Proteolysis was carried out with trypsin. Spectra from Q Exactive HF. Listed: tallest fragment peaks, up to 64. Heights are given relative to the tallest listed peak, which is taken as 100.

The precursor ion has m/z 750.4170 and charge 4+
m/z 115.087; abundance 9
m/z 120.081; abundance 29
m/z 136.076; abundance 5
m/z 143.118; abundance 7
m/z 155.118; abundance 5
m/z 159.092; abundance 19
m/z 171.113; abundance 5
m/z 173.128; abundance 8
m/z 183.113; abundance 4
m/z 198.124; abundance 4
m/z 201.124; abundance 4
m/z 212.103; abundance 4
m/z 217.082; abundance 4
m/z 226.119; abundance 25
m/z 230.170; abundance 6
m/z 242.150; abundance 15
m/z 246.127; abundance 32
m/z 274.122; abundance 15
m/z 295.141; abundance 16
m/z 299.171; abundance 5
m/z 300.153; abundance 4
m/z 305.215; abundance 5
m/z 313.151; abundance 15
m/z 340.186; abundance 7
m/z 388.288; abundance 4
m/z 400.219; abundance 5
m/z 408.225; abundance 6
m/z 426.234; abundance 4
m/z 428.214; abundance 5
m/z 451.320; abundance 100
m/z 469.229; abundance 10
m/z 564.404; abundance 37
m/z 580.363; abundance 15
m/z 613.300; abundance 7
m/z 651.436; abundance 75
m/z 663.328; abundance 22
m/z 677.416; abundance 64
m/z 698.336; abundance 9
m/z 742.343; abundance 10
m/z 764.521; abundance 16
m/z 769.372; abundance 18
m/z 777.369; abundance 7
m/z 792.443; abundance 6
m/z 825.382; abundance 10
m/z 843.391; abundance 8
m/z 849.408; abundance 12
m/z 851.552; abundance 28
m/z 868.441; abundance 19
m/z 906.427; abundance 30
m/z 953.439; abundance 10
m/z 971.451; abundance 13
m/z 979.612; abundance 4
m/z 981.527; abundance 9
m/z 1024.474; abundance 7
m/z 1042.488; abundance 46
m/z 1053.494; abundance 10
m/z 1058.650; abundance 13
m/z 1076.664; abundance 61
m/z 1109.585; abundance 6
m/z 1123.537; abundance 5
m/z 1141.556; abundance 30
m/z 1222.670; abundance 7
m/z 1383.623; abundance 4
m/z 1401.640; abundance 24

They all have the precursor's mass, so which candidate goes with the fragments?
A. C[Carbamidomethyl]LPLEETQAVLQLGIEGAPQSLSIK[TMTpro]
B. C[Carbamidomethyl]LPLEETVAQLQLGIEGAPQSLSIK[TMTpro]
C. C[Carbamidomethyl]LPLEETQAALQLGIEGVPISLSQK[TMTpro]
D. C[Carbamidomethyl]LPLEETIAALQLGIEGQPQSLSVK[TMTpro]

Answer A: C[Carbamidomethyl]LPLEETQAVLQLGIEGAPQSLSIK[TMTpro]. Count the b and y ions that match: 14 for A, 12 for B, 9 for C and 5 for D.

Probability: 99%
Assigned peaks: internal AV-CO = 143.118 | internal AV = 171.113 | internal SL-CO = 173.128 | internal SL-H2O = 183.113 | internal PQ-CO = 198.124 | internal SL = 201.124 | internal PQ = 226.119 | internal LQ = 242.150 | a2 = 246.127 | b2 = 274.122 | internal PQS-H2O = 295.141 | internal QAV = 299.171 | whole tag = 305.215 | internal PQS = 313.151 | internal PLE = 340.186 | internal TQAV = 400.219 | internal PQSL = 426.234 | y1 = 451.320 | internal PLEE = 469.229 | y2 = 564.404 | b5 = 613.300 | y3 = 651.436 | internal PLEETQ = 698.336 | b6 = 742.343 | y4 = 764.521 | b7-H2O = 825.382 | b7 = 843.391 | y5 = 851.552 | b8-H2O = 953.439 | b8 = 971.451 | y6 = 979.612 | b9-H2O = 1024.474 | b9 = 1042.488 | y7-H2O = 1058.650 | y7 = 1076.664 | b10-H2O = 1123.537 | b10 = 1141.556